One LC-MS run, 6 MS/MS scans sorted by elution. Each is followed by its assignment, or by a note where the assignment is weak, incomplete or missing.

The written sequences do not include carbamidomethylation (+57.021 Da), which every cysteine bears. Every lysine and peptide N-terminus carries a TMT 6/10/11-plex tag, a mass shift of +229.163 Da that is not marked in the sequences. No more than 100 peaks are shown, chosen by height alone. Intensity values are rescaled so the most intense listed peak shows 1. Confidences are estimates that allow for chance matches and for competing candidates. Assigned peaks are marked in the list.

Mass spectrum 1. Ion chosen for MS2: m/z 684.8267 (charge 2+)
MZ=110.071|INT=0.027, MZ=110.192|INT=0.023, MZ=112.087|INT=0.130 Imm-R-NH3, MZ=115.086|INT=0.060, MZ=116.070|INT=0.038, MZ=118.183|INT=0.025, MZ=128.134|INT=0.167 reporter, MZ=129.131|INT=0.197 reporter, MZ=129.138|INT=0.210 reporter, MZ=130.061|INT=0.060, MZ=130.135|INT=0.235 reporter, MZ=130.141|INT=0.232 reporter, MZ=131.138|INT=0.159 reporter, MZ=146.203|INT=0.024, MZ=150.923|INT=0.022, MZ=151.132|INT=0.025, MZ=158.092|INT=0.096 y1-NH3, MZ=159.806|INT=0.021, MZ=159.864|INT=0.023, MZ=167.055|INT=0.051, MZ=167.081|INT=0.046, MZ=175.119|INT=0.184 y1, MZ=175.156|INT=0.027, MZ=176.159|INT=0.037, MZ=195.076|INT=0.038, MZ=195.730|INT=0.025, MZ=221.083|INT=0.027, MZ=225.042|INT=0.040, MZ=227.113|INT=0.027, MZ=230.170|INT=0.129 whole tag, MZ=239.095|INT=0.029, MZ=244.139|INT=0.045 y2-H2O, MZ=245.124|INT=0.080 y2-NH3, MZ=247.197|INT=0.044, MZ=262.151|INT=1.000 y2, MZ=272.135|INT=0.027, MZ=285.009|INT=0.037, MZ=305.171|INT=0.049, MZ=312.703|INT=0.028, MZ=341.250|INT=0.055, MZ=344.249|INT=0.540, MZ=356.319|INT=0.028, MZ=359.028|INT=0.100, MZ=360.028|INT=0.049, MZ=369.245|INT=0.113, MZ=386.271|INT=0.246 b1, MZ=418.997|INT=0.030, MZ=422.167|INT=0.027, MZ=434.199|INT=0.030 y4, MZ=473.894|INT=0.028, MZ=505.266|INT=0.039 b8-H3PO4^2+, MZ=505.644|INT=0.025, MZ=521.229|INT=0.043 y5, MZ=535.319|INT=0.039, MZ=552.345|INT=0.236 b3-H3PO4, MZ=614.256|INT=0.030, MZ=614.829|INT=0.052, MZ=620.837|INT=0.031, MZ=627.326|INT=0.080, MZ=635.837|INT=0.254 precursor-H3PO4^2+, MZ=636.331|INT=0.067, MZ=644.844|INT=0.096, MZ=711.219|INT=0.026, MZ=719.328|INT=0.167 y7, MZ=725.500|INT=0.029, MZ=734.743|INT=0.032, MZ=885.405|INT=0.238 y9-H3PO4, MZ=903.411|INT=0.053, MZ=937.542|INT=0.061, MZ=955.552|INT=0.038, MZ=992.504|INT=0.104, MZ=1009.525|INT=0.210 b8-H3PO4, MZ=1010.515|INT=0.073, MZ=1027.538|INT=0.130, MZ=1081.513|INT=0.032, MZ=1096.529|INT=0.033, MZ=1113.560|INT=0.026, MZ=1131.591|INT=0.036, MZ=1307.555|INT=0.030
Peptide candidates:
- RPS[Phospho]PTSGDSR (99%)
Mods: phosphorylation on S3
Calculated monoisotopic mass: 1367.6397 Da
Residues the ladder does not order: P2-S3, P4-T5, G7-D8

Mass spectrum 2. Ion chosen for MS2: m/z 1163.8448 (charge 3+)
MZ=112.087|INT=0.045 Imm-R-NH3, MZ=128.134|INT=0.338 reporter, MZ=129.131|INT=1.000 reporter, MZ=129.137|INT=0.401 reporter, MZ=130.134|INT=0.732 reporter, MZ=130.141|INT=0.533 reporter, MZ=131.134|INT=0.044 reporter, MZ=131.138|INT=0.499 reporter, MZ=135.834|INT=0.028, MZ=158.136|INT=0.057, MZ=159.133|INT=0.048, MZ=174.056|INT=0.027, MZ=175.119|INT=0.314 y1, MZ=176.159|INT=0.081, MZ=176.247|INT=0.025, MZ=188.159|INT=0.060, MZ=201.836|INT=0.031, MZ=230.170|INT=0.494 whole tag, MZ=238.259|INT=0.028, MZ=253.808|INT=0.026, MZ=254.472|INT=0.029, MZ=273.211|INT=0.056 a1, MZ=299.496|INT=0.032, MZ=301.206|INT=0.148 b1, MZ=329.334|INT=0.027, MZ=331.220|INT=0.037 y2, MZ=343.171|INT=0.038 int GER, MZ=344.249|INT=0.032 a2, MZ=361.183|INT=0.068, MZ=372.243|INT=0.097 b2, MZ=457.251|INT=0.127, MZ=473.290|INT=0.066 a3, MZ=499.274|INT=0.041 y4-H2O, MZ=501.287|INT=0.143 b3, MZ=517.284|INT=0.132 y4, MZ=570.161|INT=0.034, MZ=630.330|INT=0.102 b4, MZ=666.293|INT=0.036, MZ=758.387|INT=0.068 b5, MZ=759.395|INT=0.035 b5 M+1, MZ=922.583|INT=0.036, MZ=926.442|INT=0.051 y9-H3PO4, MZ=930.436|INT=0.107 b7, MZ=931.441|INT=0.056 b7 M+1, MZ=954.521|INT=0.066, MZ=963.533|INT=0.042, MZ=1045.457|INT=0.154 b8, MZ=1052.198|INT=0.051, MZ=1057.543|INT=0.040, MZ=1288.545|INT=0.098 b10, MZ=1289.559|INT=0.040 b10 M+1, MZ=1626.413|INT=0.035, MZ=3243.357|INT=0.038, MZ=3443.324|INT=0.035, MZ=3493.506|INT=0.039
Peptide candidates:
- AAEEQGDDQDS[Phospho]EKS[Phospho]KPAGS[Phospho]DGERR (95%)
Mods: phosphorylation on S11, phosphorylation on S14 and phosphorylation on S19
Calculated monoisotopic mass: 3488.5104 Da
Residues the ladder does not order: G6-D7, Q9-D10, S11-D20, G21-E22

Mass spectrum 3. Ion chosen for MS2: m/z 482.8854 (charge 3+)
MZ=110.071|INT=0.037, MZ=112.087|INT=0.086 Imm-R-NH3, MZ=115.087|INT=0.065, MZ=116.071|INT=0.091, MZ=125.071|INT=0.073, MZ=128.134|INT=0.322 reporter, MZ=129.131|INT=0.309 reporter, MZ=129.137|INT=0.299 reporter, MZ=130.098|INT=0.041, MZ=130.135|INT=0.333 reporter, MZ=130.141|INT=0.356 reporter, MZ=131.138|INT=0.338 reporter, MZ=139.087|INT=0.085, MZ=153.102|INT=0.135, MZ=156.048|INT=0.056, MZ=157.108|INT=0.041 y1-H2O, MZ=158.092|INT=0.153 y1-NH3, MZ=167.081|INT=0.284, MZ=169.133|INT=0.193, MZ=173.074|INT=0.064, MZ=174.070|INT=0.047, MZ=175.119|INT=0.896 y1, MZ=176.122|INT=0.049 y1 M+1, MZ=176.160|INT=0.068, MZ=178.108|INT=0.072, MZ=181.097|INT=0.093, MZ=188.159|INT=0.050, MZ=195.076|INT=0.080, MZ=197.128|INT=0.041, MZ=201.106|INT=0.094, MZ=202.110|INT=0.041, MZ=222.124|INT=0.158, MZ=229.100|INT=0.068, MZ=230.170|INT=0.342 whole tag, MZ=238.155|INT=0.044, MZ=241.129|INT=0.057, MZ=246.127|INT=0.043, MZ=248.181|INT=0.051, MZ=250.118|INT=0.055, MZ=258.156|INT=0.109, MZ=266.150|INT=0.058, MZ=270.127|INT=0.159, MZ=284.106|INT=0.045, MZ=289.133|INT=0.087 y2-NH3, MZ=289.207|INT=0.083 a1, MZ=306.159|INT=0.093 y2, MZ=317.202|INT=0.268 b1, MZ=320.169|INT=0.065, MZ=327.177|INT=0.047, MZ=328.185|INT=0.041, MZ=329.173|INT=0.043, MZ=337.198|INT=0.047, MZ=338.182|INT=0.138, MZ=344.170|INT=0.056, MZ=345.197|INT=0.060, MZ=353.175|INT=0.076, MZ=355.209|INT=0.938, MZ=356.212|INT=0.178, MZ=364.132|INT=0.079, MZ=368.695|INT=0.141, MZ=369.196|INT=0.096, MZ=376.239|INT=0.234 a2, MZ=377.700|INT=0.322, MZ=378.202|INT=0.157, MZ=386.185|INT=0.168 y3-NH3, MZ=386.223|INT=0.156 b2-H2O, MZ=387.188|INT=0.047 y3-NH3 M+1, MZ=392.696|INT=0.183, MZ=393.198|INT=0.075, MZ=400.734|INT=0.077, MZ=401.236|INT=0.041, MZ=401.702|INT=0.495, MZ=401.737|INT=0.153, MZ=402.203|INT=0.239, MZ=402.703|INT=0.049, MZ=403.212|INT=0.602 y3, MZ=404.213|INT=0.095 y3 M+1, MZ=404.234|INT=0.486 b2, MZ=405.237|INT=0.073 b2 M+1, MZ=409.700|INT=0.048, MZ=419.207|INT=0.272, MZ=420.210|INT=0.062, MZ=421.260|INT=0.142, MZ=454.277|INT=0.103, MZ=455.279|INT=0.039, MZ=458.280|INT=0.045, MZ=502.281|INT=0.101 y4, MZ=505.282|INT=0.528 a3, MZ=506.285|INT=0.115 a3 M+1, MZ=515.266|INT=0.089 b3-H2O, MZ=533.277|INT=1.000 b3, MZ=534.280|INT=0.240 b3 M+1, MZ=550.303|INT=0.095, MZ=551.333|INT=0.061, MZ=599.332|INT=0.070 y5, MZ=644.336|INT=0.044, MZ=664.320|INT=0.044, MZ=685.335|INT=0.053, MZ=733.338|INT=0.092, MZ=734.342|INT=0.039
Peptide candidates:
- SSEM[Oxidation]S[Phospho]PVPMR at M+1 (98%)
Mods: oxidation on M4 and phosphorylation on S5
Calculated monoisotopic mass: 1444.6294 Da
Residues the ladder does not order: M4-S5

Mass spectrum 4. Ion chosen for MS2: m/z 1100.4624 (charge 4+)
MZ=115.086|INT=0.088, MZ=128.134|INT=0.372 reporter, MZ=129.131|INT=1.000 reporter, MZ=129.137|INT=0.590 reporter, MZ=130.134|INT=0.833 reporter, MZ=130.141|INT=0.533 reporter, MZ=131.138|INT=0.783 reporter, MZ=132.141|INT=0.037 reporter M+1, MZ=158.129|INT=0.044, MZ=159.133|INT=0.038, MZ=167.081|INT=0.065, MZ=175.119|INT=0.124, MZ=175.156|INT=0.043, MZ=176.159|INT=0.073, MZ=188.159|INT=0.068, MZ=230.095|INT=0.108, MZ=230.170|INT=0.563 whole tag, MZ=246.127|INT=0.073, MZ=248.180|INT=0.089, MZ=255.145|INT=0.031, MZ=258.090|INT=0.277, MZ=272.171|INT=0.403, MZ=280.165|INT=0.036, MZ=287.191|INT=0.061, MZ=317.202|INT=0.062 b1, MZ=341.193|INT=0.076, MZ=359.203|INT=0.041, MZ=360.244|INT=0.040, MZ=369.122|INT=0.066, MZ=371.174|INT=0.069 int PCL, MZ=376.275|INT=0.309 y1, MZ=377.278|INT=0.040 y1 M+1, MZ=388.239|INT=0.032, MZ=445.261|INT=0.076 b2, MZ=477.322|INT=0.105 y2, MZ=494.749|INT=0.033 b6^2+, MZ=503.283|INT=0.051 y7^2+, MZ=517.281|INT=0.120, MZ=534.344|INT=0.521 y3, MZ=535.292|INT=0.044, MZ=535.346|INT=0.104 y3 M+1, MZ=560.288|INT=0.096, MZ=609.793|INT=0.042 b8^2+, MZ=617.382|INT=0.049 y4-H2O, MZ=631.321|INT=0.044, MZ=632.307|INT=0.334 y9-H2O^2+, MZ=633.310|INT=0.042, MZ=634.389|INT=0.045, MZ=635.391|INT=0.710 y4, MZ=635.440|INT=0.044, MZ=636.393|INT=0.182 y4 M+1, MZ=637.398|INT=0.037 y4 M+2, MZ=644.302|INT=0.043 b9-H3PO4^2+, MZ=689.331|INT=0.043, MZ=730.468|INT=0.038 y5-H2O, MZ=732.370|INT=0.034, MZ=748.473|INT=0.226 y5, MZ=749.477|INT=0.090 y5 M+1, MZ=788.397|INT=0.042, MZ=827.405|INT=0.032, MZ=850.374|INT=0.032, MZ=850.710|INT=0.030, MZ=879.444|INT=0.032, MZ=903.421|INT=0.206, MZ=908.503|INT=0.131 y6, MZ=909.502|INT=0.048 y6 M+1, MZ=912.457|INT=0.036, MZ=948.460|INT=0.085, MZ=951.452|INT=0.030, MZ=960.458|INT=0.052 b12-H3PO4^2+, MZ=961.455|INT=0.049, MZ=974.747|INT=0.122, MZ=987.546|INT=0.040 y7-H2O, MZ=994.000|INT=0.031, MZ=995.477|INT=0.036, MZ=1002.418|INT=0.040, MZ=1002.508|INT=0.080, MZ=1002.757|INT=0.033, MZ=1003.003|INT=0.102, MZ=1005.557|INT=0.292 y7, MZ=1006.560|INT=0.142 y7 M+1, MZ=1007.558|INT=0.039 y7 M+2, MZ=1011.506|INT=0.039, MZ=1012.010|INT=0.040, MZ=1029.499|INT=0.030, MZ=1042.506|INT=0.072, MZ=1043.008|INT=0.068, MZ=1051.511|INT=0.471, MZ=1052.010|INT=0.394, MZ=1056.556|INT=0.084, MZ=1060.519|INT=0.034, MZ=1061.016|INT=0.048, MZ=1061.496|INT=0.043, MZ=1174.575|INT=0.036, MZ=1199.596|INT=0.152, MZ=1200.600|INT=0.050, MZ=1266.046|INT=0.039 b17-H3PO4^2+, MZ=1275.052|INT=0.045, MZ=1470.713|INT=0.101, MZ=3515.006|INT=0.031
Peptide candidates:
- SQEREETES[Phospho]KCDS[Phospho]EGEEDEEDM[Oxidation]EPCLTGTK at M+1 (90%)
- SQEREET[Phospho]ESKCDS[Phospho]EGEEDEEDM[Oxidation]EPCLTGTK at M+1 (10%)
Mods: phosphorylation on S9, phosphorylation on S13 and oxidation on M22
Calculated monoisotopic mass: 4396.8040 Da
Residues the ladder does not order: E3-E6, T7-E8, S9-E23

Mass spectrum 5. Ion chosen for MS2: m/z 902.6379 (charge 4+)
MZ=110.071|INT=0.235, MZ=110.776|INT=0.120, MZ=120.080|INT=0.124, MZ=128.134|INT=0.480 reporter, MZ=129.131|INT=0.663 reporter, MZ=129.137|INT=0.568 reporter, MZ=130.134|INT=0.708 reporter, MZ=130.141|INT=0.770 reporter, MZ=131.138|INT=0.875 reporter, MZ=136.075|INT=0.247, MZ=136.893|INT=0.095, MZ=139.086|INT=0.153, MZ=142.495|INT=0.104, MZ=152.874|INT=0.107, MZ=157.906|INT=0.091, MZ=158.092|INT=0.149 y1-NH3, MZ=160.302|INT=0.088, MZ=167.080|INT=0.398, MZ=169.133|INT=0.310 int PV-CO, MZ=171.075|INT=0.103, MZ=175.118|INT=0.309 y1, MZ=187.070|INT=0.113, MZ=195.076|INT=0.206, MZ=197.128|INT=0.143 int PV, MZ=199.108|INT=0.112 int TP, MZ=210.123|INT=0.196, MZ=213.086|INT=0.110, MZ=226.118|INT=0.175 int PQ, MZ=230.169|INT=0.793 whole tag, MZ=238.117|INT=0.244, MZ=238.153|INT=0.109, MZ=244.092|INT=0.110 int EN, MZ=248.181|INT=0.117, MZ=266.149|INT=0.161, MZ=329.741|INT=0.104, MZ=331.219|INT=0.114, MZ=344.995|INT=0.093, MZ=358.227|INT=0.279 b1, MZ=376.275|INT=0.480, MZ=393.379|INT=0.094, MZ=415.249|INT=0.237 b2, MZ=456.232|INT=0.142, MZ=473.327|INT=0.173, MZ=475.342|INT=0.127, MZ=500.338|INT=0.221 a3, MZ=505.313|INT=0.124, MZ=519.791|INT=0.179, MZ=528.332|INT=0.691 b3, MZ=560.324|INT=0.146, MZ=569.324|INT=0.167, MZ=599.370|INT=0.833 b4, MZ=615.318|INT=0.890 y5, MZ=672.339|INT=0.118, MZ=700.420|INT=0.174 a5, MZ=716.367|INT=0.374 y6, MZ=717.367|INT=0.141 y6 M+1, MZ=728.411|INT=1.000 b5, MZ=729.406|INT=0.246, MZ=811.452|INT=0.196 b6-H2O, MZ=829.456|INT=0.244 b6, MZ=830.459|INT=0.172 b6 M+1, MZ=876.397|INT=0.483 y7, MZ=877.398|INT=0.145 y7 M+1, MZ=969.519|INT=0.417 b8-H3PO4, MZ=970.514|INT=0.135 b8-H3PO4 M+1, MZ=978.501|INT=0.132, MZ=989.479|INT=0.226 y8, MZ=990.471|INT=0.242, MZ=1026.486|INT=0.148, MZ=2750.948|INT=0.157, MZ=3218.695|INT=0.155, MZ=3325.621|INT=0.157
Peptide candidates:
- QGLAETAS[Phospho]PVAVS[Phospho]LRS[Phospho]DGS[Phospho]ENLCTPQQSR (85%)
Mods: phosphorylation on S8, phosphorylation on S13, phosphorylation on S16 and phosphorylation on S19
Calculated monoisotopic mass: 3606.5068 Da
Residues the ladder does not order: A7-N21, P25-S28

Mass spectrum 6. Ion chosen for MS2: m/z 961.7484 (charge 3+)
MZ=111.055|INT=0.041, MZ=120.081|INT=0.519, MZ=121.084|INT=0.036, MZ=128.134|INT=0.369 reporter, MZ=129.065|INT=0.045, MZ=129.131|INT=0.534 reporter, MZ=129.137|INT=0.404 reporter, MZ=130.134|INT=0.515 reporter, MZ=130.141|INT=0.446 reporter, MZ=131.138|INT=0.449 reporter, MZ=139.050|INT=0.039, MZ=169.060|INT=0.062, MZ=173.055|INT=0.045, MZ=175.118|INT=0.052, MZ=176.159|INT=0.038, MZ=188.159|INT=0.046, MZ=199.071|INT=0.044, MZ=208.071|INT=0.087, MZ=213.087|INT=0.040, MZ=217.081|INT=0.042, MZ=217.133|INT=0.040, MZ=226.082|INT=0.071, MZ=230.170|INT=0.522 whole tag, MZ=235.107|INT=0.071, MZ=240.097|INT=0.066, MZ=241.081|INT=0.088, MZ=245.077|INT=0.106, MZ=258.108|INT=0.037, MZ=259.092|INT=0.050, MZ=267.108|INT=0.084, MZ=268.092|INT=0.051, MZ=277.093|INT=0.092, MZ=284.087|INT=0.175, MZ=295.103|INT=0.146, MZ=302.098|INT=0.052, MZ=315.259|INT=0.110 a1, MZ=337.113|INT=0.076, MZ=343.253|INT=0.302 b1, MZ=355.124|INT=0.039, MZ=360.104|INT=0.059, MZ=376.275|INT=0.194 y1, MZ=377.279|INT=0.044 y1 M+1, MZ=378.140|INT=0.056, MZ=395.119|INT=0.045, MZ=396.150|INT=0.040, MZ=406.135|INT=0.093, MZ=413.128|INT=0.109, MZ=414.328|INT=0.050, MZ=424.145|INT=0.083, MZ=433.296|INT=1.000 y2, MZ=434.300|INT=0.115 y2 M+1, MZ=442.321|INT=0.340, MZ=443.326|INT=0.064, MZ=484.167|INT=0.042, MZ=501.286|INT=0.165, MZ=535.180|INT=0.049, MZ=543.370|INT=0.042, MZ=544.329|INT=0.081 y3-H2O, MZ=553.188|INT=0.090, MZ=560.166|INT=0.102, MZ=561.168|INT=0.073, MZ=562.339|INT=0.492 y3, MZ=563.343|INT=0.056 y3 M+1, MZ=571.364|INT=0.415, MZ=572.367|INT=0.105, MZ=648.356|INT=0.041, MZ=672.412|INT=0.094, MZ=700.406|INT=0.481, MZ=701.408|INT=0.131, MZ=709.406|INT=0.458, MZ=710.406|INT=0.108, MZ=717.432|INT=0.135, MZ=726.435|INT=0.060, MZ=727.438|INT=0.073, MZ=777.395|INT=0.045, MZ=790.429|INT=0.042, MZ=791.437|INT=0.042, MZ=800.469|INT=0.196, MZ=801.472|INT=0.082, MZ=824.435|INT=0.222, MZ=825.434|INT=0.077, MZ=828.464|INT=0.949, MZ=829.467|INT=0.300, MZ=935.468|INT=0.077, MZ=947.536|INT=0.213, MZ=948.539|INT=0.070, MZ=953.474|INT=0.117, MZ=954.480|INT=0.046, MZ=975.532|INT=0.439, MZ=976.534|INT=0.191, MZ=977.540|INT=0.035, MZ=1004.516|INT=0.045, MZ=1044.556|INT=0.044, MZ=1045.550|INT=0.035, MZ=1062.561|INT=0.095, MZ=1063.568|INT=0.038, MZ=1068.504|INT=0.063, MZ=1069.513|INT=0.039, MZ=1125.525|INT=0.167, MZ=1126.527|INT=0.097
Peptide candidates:
- LPALS[Phospho]HSEGEEDEDEEEDEGK at M+1 (40%)

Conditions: Sample: Homo sapiens. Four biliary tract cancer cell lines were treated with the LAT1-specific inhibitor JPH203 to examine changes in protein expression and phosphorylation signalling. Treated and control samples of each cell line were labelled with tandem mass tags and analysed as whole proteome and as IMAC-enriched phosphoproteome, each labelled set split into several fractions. Recorded for this sample: strain: KKU-100; material: biliary tract cancer cells; extract: IMAC phosphopeptide enrichment. Proteins were cut into peptides with trypsin. Spectra from Q Exactive.